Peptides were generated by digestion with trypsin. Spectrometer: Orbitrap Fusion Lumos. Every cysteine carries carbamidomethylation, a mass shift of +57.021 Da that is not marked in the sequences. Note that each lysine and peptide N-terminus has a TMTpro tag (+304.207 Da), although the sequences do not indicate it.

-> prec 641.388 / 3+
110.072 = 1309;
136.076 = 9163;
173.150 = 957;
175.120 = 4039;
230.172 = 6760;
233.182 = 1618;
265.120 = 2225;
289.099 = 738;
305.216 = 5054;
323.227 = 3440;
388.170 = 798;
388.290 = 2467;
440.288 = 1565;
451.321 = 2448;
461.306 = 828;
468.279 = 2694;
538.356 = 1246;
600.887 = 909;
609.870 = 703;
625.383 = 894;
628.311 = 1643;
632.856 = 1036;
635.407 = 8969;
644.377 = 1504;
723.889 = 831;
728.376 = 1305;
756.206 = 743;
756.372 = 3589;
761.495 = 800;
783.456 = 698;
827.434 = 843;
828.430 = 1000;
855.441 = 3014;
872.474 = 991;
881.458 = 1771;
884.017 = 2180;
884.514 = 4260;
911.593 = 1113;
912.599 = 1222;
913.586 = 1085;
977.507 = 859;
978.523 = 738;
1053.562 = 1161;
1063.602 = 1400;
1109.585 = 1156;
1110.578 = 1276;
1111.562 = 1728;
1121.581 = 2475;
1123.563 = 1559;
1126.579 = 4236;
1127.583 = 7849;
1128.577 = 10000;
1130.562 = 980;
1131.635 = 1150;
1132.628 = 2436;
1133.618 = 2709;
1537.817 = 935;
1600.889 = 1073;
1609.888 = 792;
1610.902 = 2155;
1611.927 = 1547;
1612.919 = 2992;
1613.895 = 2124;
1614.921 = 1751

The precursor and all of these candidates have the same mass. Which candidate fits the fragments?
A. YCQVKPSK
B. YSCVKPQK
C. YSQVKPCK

A, i.e. YCQVKPSK.

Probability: 99%
Interpreted peaks: 451.32 y1, 538.36 y2, 635.41 y3, 468.28 b1, 628.31 b2, 756.37 b3, 855.44 b4, 644.38 b5²⁺, 440.29 a1, 728.38 a3, 388.17 int. CQV, 136.08 imm(Y), 305.22 whole tag